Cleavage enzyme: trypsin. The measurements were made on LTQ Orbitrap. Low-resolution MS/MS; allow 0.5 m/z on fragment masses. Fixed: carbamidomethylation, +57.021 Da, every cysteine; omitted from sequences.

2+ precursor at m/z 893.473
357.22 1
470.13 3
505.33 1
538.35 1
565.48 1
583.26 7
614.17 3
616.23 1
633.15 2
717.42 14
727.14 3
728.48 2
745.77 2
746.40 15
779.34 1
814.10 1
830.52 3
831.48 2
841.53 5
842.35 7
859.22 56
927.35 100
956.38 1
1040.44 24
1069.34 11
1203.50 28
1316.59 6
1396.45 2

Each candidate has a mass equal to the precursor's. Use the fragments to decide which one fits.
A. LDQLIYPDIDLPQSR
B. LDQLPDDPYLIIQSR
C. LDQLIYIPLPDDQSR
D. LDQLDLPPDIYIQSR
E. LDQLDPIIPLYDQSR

Candidate C.

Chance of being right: 99%
Explained peaks: [(927.35, "y8+"), (859.22, "b7+"), (1203.50, "y10+"), (1040.44, "y9+"), (746.40, "b6+"), (717.42, "y6+"), (1069.34, "b9+"), (842.35, "b7-NH3+"), (583.26, "b5+"), (1316.59, "y11+"), (841.53, "b7-H2O+"), (470.13, "b4+"), (830.52, "y7+"), (831.48, "y7+ M+1"), (956.38, "b8+")]